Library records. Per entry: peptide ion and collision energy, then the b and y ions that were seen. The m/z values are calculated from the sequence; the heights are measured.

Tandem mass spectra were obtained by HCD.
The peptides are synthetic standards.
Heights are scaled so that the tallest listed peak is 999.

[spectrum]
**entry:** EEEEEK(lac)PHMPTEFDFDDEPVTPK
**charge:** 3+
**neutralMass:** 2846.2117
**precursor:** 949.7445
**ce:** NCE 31
(147.113 285) "y(1)"
(244.166 999) "y(2)"
(259.092 647) "b(2)"
(345.213 423) "y(3)"
(388.135 96) "b(3)"
(472.198 85) "b(7)++"
(517.178 12) "b(4)"
(524.253 35) "y(9)++"
(541.334 517) "y(5)"
(646.220 50) "b(5)"
(670.377 38) "y(6)"
(785.404 136) "y(7)"
(900.431 376) "y(8)"
(952.922 48) "y(16)++"
(1047.499 268) "y(9)"
(1089.428 52) "b(17)++"
(1101.507 125) "y(18)++"
(1162.526 266) "y(10)"
(1166.028 30) "y(19)++"
(1211.489 16) "b(9)"
(1230.549 62) "y(20)++"
(1308.541 22) "b(10)"
(1309.595 243) "y(11)"
(1438.637 43) "y(12)"
(1636.738 52) "y(14)"

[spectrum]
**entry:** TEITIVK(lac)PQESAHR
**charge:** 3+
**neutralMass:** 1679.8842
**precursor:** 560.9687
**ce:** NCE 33
(175.119 632) "y(1)"
(231.098 813) "b(2)"
(312.178 46) "y(2)"
(344.182 52) "b(3)"
(383.215 41) "y(3)"
(412.704 146) "y(7)++"
(445.229 37) "b(4)"
(470.247 124) "y(4)"
(512.762 87) "y(8)++"
(599.290 130) "y(5)"
(669.362 27) "y(11)++"
(727.348 57) "y(6)"
(824.401 999) "y(7)"
(1024.517 116) "y(8)"
(1123.585 57) "y(9)"

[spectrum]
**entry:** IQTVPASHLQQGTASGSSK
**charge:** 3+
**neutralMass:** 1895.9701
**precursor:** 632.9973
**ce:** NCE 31
(147.113 252) "y(1)"
(161.092 17) "y(3)++"
(234.145 329) "y(2)"
(242.150 386) "b(2)"
(321.177 94) "y(3)"
(343.198 95) "b(3)"
(378.198 83) "y(4)"
(442.266 10) "b(4)"
(465.230 64) "y(5)"
(475.731 8) "y(10)++"
(532.273 53) "y(11)++"
(536.267 57) "y(6)"
(538.298 14) "b(10)++"
(600.802 81) "y(12)++"
(644.318 51) "y(13)++"
(679.837 28) "y(14)++"
(694.337 171) "y(8)"
(697.388 10) "b(7)"
(728.363 999) "y(15)++"
(777.897 109) "y(16)++"
(822.395 79) "y(9)"
(828.421 184) "y(17)++"
(892.450 41) "y(18)++"
(950.454 85) "y(10)"
(1063.538 48) "y(11)"
(1200.597 10) "y(12)"
(1287.629 20) "y(13)"
(1358.666 2) "y(14)"
(1455.719 25) "y(15)"

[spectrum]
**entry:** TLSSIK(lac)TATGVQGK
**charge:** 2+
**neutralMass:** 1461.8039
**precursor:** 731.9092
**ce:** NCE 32
(147.113 413) "y(1)"
(204.134 359) "y(2)"
(215.139 636) "b(2)"
(302.171 165) "b(3)"
(332.193 204) "y(3)"
(381.211 10) "y(8)++"
(431.261 87) "y(4)"
(481.269 126) "y(9)++"
(488.283 491) "y(5)"
(502.287 44) "b(5)"
(537.811 166) "y(10)++"
(589.330 352) "y(6)"
(630.346 120) "b(12)++"
(660.367 328) "y(7)"
(702.403 36) "b(6)"
(761.415 934) "y(8)"
(961.531 999) "y(9)"
(1032.557 13) "b(10)"
(1074.615 198) "y(10)"
(1131.626 21) "b(11)"
(1161.647 189) "y(11)"
(1248.679 374) "y(12)"

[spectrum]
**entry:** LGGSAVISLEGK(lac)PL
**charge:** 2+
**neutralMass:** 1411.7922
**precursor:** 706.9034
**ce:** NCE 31
(132.102 1) "y(1)"
(171.113 16) "b(2)"
(228.134 15) "b(3)"
(229.155 999) "y(2)"
(315.166 27) "b(4)"
(386.203 61) "b(5)"
(429.271 23) "y(3)"
(485.272 115) "b(6)"
(598.356 30) "b(7)"
(641.356 5) "b(13)++"
(650.361 5) "y(13)++"
(685.388 19) "b(8)"
(728.419 11) "y(6)"
(798.472 10) "b(9)"
(815.451 10) "y(7)"
(927.515 20) "b(10)"
(928.535 4) "y(8)"
(984.536 21) "b(11)"
(1027.603 4) "y(9)"
(1184.652 22) "b(12)"
(1185.672 9) "y(11)"

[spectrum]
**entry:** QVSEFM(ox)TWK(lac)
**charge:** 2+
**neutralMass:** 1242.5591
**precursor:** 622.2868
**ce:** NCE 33
(219.134 72) "y(1)"
(228.134 999) "b(2)"
(315.166 306) "b(3)"
(405.213 387) "y(2)"
(444.209 205) "b(4)"
(591.277 145) "b(5)"